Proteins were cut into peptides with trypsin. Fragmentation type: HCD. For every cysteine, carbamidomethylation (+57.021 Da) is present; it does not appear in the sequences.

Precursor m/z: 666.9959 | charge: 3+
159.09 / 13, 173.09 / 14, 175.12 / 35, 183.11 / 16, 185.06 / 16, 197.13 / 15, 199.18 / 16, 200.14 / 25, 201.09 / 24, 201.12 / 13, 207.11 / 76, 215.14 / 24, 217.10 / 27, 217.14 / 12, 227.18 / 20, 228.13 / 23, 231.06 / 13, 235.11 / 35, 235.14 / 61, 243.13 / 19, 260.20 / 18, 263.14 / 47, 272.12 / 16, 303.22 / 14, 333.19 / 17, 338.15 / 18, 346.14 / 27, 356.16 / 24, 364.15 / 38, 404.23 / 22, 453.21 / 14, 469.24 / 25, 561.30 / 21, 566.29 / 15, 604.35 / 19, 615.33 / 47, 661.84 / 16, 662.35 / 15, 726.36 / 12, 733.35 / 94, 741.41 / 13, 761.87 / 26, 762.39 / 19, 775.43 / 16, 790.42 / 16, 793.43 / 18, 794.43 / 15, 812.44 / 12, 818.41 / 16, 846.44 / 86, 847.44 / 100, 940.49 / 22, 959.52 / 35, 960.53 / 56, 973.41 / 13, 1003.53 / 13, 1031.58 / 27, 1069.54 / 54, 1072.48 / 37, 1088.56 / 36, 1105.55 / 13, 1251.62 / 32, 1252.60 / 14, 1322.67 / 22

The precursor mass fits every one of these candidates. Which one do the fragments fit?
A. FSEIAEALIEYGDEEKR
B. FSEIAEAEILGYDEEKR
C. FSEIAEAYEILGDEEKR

FSEIAEAYEILGDEEKR, choice C.

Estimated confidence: secure
Fragment annotation: y1 = 175.12, a2 = 207.11, b2-H2O = 217.10, b2 = 235.11, int AEA = 272.12, y2 = 303.22, b3-H2O = 346.14, b3 = 364.15, y4 = 561.30, y11++ = 661.84, y12++ = 726.36, y6 = 733.35, y13++ = 761.87, y14++ = 818.41, y7 = 846.44, y8 = 959.52, y9 = 1088.56, y10 = 1251.62, y11 = 1322.67